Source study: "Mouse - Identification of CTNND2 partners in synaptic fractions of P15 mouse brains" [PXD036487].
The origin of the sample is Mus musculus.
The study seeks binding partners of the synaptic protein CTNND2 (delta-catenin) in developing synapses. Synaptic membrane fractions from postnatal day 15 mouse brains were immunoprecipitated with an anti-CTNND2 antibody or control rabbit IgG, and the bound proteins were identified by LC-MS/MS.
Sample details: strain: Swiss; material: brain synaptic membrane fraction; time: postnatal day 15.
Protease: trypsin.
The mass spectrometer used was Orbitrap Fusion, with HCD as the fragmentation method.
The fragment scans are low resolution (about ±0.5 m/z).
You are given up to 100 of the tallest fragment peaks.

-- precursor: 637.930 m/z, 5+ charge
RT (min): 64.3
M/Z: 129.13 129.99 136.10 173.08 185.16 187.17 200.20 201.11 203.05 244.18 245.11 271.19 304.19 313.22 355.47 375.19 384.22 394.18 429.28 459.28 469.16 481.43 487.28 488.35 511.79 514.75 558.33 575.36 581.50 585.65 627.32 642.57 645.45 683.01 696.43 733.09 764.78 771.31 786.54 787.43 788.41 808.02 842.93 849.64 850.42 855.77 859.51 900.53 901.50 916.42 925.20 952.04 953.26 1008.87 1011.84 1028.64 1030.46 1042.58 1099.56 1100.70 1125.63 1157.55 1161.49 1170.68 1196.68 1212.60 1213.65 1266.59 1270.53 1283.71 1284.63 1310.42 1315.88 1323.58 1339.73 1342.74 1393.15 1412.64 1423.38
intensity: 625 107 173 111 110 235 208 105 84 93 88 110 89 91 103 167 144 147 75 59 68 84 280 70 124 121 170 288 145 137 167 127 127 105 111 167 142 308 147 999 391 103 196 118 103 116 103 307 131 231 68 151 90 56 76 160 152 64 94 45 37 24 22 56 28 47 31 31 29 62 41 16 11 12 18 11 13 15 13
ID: KDSGVASTEDSSSSHITAAALAAKIPDSIISR [99%]
Formula: C133H225N39O51
Monoisotopic mass: 3184.6212 Da
Share of listed intensity explained: 51%
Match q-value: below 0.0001
Protein match: Gephyrin (Gphn, Q8BUV3)
Position in protein: 220-251
Order not fixed by the main ion series: K1-V5, T8-E9, S13-A19, P26-D27, S28-I29, I30-R32
Ion assignments: 787.43 is y7+, 788.41 is y7+ iso1, 771.31 is y23+++, 900.53 is y8+, 575.36 is y5+, 487.28 is b5+, 916.42 is b19++, 558.33 is b6+, 627.32 is b7-H2O+, 375.19 is y3+, 733.09 is y22+++, 1028.64 is y9+, 952.04 is b20++, 394.18 is y7++, 901.50 is y8+ iso1, 645.45 is b7+, 642.57 is y12++, 514.75 is y9++, 696.43 is b22+++, 1099.56 is y10+, 313.22 is b3-H2O+, 1011.84 is y20++, 469.16 is b5-H2O+, 1283.71 is y12+, 459.28 is a5+, 1170.68 is y11+, 1100.70 is y10+ iso1, 1284.63 is y12+ iso1